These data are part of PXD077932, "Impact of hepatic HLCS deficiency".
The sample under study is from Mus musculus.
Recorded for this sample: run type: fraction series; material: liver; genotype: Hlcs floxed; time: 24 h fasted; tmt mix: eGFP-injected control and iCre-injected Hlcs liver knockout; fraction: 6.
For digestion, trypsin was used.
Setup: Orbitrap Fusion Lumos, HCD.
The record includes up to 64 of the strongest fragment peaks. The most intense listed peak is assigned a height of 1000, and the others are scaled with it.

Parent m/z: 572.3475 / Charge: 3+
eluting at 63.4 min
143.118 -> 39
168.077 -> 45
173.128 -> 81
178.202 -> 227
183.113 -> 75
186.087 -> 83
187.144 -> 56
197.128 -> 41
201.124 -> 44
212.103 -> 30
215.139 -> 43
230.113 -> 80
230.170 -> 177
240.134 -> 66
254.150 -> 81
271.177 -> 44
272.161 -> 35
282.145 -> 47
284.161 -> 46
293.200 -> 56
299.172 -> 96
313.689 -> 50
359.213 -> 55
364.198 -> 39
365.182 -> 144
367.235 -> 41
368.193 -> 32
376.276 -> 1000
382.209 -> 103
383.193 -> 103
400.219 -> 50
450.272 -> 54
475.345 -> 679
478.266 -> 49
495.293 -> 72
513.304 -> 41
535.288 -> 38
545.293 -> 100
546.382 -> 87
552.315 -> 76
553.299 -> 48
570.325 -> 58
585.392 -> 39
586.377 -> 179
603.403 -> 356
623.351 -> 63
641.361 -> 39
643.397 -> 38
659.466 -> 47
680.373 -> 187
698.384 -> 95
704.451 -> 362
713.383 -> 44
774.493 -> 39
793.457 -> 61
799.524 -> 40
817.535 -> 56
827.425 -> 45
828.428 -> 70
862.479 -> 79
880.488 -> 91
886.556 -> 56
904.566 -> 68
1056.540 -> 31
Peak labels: y1 (376.28) | y2 (475.35) | y4 (704.45) | y3 (603.40) | b8-H2O (680.37) | y3-NH3 (586.38) | whole tag (230.17) | b4-NH3 (383.19) | b4-H2O (382.21) | b3 (299.17) | b8 (698.38) | b10-H2O (880.49) | b2 (186.09) | int. LS-CO (173.13) | int. GLT-H2O (254.15) | int. TQ (230.11) | b6-H2O (552.32) | int. LS-H2O (183.11) | b5-H2O (495.29) | y6 (904.57) | b7-H2O (623.35) | b9-H2O (793.46) | b6 (570.33) | y5 (817.54) | y6-H2O (886.56) | int. LT-CO (187.14) | b4 (400.22) | b6-NH3 (553.30) | b3-NH3 (282.15) | b2-H2O (168.08) | int. LS (201.12) | a3 (271.18) | int. LT (215.14) | int. LT-H2O (197.13) | b5 (513.30) | y5-H2O (799.52) | b7 (641.36) | y3-H2O (585.39) | int. GLT (272.16) | int. TQ-H2O (212.10)
Best candidate: QGLTLGAGLSLTQVK(+229.16) (99%)
Modifications: a TMT 6/10/11-plex tag on K15 | Chemical formula: C73[13C]4H136N19[15N]O23 | Calculated monoisotopic mass: 1714.0192 Da | Precursor mass error: +0.9 ppm | Share of listed intensity explained: 77% | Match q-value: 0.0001 | Precursor neutral mass: 1714.021 Da | Stretches of unproven order: Q1-G2